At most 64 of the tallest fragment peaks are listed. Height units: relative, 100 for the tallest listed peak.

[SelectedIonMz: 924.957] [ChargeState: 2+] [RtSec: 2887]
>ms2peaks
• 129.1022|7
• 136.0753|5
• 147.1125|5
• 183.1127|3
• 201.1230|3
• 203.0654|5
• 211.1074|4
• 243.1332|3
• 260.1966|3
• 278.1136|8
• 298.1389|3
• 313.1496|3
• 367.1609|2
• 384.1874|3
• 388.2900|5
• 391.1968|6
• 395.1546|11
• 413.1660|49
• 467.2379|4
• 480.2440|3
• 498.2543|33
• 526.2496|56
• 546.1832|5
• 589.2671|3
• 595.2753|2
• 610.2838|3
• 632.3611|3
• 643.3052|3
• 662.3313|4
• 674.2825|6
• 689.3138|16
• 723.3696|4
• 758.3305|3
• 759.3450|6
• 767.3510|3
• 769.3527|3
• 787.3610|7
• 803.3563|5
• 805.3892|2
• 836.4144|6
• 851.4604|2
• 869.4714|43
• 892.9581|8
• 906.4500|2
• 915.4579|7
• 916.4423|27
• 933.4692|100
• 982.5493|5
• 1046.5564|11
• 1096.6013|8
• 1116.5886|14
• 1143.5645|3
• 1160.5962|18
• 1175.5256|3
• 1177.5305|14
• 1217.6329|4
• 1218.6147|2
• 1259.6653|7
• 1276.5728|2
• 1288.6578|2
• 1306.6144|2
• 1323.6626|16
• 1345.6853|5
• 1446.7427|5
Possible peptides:
1. [Gln->pyro-Glu]-QVSDIYNIPGM[Oxidation]EDKLK	0.99
PTMs: cyclisation to pyroglutamate on the N-terminus and oxidation on M11 | Formula: C81H129N19O28S | Cleavages seen: 12 of 15 | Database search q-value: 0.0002 | Neutral mass: 1847.899 Da
Fragment annotation:
y1	147.11
y2	260.20
y3	388.29
y5	632.36
y7	836.41
y8	933.47
y8(2+)	467.24
y9	1046.56
y10	1160.60
y11	1323.66
y11(2+)	662.33
b2	211.11
b3	298.14
b4	413.17
b5	526.25
b6	689.31
b7	803.36
b8	916.44
y1-H2O	129.10
y8-CH4SO	869.47
y8-H2O	915.46
y9-CH4SO	982.55
y10-CH4SO	1096.60
y10-NH3	1143.56
y11-CH4SO	1259.67
b4-H2O	395.15
a2	183.11
a5	498.25
parent-CH4SO(2+)	892.96
internal SD	203.07
internal YN	278.11
internal IYN	391.20
internal PGM[Oxidation]ED	546.18
internal PGM[Oxidation]EDK	674.28
immonium Y	136.08

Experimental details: Protease for the digest: trypsin. The experiment used HCD for fragmentation.